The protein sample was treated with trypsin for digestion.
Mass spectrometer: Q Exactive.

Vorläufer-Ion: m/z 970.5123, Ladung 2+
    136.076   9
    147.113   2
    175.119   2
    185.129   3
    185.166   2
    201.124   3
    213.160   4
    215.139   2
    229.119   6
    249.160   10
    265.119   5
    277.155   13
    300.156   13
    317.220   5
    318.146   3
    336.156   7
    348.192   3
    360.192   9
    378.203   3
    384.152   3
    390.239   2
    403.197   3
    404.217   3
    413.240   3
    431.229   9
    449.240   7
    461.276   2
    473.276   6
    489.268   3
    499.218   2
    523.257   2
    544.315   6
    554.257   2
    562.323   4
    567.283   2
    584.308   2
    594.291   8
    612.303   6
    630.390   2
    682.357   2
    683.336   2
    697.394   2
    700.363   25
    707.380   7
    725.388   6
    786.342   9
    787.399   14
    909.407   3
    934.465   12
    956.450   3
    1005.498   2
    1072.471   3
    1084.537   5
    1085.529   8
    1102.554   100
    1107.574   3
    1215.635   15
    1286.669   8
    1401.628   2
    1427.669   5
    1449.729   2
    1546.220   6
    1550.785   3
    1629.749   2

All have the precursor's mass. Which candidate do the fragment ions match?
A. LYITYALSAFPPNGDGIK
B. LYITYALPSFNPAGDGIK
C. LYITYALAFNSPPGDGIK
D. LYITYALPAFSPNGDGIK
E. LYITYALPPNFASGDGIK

Select D (LYITYALPAFSPNGDGIK). Matched b and y fragment ions: 12 for A, 12 for B, 11 for C, 15 for D and 12 for E.

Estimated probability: 99%
Labelled peaks: 136.076 Y immonium | 147.113 y1 | 185.129 internal AL | 215.139 internal IT | 249.160 a2 | 265.119 internal TY | 277.155 b2 | 317.220 y3 | 318.146 internal TYA-H2O | 336.156 internal TYA | 348.192 internal YAL | 360.192 internal YIT-H2O | 378.203 internal YIT | 384.152 internal PNGD | 390.239 b3 | 403.197 internal PAFS | 449.240 internal ITYA | 473.276 b4-H2O | 489.268 y5 | 554.257 internal PNGDGI | 682.357 y7-H2O | 683.336 y7-NH3 | 697.394 a6 | 700.363 y7 | 707.380 b6-H2O | 725.388 b6 | 787.399 y8 | 934.465 y9 | 1005.498 y10 | 1084.537 y11-H2O | 1085.529 y11-NH3 | 1102.554 y11 | 1215.635 y12 | 1286.669 y13 | 1449.729 y14 | 1550.785 y15